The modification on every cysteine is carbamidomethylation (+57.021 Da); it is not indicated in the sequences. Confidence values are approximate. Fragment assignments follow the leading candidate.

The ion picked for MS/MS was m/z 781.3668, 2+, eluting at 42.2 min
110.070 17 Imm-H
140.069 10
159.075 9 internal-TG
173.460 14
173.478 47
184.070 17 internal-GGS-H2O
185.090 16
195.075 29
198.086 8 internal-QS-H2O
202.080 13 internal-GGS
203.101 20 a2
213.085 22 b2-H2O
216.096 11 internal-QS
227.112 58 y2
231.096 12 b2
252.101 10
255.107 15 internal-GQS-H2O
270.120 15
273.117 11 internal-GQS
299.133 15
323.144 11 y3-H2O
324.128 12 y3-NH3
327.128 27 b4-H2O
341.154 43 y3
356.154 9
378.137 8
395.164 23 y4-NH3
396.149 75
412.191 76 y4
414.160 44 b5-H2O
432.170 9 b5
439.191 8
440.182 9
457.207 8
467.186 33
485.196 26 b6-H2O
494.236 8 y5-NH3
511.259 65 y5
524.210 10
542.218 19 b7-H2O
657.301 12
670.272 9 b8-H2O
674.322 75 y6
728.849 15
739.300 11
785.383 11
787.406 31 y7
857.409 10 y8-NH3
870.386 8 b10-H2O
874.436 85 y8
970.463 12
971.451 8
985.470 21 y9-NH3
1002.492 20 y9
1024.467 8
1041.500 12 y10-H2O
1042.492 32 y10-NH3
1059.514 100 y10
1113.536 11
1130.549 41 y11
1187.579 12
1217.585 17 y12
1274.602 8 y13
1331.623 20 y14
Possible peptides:
- ETGGSAGQSLYVANHA [99%]
Elemental formula: C65H100N20O25
Monoisotopic mass: 1560.7168 Da
Matched intensity: 72%
Bond coverage: 13 of 15
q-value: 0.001
Neutral mass: 1560.719 Da

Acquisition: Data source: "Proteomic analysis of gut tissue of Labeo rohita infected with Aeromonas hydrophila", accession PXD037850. Sample species: Labeo rohita. The sample: material: intestine tissue; treatment: vehicle (PBS injection); time: 48 hours post infection. Enzyme: trypsin. Instrument: Orbitrap Fusion; fragmentation: HCD.